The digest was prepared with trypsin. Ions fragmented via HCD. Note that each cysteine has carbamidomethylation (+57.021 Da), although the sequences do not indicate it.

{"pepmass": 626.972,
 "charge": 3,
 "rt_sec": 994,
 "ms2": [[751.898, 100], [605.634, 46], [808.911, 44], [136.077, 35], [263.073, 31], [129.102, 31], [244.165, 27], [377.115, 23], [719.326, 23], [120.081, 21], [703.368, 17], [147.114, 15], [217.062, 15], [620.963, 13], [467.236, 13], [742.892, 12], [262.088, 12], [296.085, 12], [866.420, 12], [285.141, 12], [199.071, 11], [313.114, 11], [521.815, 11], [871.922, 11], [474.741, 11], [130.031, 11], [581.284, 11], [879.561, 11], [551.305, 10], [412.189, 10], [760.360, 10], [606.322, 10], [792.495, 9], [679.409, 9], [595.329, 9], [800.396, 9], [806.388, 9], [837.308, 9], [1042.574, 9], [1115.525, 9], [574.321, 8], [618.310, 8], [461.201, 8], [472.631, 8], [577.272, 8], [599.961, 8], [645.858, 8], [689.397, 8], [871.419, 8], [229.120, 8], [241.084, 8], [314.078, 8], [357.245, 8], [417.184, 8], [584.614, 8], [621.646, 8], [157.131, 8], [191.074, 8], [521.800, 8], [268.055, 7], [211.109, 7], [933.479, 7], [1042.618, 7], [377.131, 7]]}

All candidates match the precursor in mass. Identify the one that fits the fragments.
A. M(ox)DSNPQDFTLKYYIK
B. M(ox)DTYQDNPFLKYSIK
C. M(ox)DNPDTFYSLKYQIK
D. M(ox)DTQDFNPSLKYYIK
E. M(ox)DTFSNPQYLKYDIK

C fits best.

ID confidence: very high
Peak annotations: Imm-F = 120.081, y_1-H2O = 129.102, Imm-Y = 136.077, y_1 = 147.114, b_2-CH4SO = 199.071, b_2 = 263.073, b_3-CH4SO = 313.114, b_3 = 377.115, internal PDTF = 461.201, y_8++ = 521.800, y_9++ = 595.329, precursor-CH4SO+++ = 605.634, precursor-H2O+++ = 620.963, y_10++ = 645.858, y_5 = 679.409, y_11++ = 703.368, y_12-H2O++ = 742.892, y_12++ = 751.898, y_6 = 792.495, y_13-NH3++ = 800.396, y_13++ = 808.911, b_7 = 837.308, y_14++ = 866.420, y_8 = 1042.574